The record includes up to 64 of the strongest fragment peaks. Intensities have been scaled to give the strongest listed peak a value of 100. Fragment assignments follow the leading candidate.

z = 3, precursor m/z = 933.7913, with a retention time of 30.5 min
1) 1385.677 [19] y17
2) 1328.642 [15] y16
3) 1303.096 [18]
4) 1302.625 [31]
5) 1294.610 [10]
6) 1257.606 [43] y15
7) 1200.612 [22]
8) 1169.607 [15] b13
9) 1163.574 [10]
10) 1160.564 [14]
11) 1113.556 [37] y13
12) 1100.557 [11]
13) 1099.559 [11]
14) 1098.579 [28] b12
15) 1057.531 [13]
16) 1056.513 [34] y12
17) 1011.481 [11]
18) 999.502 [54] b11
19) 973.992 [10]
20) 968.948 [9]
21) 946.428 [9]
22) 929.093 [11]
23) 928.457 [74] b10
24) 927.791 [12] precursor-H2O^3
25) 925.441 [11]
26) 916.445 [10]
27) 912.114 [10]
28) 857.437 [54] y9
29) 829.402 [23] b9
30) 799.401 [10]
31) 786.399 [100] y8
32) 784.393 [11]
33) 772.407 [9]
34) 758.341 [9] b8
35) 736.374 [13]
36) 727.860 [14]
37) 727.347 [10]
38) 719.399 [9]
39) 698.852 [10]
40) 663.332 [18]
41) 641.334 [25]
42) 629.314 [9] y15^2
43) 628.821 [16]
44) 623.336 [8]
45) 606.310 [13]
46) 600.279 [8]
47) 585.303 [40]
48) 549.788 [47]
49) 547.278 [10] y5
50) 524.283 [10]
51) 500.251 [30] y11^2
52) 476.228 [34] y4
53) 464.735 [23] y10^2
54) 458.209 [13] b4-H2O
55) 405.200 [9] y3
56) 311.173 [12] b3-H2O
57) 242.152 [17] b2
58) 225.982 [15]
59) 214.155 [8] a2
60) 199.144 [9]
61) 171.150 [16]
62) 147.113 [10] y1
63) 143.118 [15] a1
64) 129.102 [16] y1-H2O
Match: [Carbamidomethyl]-LASM[Oxidation]PAGGAVAVASSAGAGSGGAAAPAAAAEEK
Assignment confidence: very low
Observed mass: 2798.352 Da

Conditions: Sample from Scophthalmus maximus. Sample details: material: liver lipid droplets; time: 48 hours post-injection; treatment: PBS injection (control). The proteins had been digested by trypsin. The mass spectrometer used was Q Exactive HF, with HCD as the fragmentation method.